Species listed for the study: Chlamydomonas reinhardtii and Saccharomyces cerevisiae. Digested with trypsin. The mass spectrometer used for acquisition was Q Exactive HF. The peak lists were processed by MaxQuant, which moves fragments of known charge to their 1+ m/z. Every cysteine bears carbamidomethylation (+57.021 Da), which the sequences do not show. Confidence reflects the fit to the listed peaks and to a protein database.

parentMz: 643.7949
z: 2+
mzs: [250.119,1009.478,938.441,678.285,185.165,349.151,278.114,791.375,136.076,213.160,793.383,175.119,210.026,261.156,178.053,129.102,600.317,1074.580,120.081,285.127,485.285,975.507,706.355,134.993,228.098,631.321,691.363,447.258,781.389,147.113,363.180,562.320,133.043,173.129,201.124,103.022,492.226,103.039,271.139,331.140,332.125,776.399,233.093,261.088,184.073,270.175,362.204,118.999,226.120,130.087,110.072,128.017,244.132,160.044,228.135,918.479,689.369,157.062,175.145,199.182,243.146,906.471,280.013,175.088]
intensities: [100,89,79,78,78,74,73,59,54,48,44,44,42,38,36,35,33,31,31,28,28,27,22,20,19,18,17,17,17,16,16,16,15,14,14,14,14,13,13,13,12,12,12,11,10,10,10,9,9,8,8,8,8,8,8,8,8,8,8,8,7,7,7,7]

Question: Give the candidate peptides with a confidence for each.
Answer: NYAFLGEEGMR
Estimated probability: 99%

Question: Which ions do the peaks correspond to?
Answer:
- immonium F, 120.081
- immonium Y, 136.076
- y1, 175.119
- a2, 250.119
- b2-NH3, 261.088
- b2, 278.114
- b3-H2O, 331.140
- b3-NH3, 332.125
- b3, 349.151
- y3, 363.180
- y4, 492.226
- y6, 678.285
- y7, 791.375
- y8, 938.441
- y9, 1009.478

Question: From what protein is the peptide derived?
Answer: tRNA threonylcarbamoyladenosine dehydratase 1 (TCD1, P38756, Saccharomyces cerevisiae), residues 60 to 70.

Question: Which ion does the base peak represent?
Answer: The peak at m/z 250.119 is a2: the first 2 residues (NY), charge 1+, minus CO.

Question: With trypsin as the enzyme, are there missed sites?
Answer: Missed cleavages: none.